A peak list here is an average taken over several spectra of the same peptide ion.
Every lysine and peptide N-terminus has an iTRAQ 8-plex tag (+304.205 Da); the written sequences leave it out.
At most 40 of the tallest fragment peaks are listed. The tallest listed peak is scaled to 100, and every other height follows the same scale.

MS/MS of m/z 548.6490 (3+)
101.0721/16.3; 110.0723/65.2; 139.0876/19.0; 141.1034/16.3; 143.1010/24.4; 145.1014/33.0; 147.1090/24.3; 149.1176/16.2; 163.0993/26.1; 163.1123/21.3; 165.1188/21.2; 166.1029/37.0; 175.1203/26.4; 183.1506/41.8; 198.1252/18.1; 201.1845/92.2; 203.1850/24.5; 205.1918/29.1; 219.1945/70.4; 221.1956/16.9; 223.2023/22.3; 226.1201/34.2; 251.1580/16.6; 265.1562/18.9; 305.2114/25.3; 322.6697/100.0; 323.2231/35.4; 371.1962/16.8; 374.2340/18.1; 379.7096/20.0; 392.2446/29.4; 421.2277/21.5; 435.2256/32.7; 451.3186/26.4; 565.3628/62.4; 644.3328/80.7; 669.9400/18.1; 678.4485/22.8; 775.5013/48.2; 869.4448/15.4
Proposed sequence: SHDPQPLGGK (almost certain, 99%)
Matched intensity: 43%; Cleavages seen: 8 of 9; Source protein: Probable Ni/Fe-hydrogenase 2 b-type cytochrome subunit (hybB, P37180); Position in protein: 2-11; Order not fixed by the main ion series: none
Assignments:
imm Q: 101.0721
imm H: 110.0723
b2^2: 265.1562
tag ion: 305.2114
b3^2: 322.6697
b4^2: 371.1962
b1: 392.2446
b5^2: 435.2256
y1: 451.3186
y3: 565.3628
b3: 644.3328
y4: 678.4485
y5: 775.5013
b5: 869.4448

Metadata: The sample under study is from Escherichia coli. Peptides were fragmented with HCD.